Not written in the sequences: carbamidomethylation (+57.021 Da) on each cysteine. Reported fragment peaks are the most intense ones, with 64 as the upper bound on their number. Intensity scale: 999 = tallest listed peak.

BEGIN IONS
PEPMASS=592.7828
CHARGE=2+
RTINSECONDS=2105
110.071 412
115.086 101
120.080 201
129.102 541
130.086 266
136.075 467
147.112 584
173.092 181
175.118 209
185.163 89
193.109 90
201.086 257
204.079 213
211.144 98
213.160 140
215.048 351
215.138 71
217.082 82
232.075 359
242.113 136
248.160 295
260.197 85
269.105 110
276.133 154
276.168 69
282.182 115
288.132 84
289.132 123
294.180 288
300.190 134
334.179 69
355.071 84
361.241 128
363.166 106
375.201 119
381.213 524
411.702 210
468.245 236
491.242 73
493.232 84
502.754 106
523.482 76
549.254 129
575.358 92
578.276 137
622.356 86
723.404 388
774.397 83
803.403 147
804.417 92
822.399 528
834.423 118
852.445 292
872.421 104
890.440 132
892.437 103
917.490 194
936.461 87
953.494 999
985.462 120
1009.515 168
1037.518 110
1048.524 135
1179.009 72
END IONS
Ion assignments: 147.112 = y1, 248.160 = y2, 361.241 = y3, 622.356 = y5, 723.404 = y6, 852.445 = y7, 953.494 = y8, 232.075 = b2, 129.102 = y1-18, 130.086 = y1-17, 936.461 = y8-17, 468.245 = y8-18^2+, 204.079 = a2, 363.166 = int(TNF), 375.201 = int(NFI), 120.080 = imm. F
Match: ACTETNFITK 99%
Mods: only the fixed ones
Calculated monoisotopic mass: 1183.5543 Da
Precursor error: -2.8 ppm
Intensity explained: 39%
Bonds covered: 7 of 9
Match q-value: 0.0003
Protein: Retinoid isomerohydrolase (RPE65, Q16518)
Location: 145-154
Observed mass: 1183.551 Da
Termini: one end was not made by the enzyme
Residues whose order the peaks leave open: A1-C2, N6-F7

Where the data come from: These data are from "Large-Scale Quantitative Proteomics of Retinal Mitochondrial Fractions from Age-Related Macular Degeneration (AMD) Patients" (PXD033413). The material is from Homo sapiens. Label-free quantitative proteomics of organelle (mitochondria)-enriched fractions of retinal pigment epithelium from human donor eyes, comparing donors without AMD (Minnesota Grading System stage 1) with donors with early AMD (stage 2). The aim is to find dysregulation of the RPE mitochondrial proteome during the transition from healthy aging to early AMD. Experimental condition: material: retinal pigment epithelium, organelle-enriched fraction; clinical group: early AMD (Minnesota Grading System stage 2). Protein digestion was performed with trypsin. Analysis was carried out on Orbitrap Fusion Lumos.